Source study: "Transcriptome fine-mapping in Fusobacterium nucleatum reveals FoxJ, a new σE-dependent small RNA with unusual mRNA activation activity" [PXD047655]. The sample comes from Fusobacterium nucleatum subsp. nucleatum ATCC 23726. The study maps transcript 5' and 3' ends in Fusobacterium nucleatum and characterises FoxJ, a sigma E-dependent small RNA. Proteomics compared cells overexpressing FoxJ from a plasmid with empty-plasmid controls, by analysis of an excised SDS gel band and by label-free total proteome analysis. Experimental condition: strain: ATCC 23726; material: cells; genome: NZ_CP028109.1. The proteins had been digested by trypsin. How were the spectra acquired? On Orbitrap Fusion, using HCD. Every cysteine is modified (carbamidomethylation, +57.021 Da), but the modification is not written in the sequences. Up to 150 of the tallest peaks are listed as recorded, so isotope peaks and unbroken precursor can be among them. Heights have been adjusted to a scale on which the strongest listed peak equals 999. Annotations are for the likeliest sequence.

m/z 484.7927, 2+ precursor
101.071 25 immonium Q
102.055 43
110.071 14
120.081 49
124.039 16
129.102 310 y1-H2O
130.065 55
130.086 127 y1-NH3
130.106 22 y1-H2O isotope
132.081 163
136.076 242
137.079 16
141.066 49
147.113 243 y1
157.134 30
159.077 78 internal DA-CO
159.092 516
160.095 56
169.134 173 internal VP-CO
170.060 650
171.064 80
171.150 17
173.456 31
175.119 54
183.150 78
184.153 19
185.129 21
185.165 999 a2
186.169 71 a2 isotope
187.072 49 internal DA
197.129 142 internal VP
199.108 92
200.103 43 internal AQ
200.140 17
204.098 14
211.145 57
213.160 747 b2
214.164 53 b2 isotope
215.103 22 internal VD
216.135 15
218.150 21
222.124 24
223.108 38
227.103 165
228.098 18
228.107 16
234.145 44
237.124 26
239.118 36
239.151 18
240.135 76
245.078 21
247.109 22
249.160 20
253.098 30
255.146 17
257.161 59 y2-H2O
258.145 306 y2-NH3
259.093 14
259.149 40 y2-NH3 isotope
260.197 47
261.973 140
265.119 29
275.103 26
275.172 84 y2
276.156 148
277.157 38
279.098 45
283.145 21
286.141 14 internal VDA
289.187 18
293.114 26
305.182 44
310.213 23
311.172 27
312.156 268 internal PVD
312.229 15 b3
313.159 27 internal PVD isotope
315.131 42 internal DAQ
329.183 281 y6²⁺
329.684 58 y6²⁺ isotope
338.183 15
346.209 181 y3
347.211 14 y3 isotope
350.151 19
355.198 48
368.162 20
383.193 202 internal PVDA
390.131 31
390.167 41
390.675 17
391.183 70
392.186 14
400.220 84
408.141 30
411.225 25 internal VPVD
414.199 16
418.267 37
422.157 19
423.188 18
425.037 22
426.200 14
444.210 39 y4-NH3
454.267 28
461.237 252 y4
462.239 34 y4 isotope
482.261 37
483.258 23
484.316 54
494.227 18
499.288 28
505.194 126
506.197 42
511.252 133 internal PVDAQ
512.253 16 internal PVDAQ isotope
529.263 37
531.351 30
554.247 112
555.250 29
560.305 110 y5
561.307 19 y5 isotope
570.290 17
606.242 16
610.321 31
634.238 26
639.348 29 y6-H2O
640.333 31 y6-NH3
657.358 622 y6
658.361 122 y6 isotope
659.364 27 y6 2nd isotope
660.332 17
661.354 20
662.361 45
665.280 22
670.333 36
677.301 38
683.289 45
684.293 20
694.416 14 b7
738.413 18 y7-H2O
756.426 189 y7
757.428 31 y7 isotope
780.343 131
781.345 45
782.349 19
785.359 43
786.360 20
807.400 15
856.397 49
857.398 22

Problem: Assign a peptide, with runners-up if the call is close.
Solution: LVVPVDAQK
Match confidence: high, 99%
Likely interfering peptide: IADNAFYR (2+, m/z 485.24): y1 175.119, b2 185.129, y2 338.183, b4 414.199, y5 670.333, y6 785.359, y7 856.397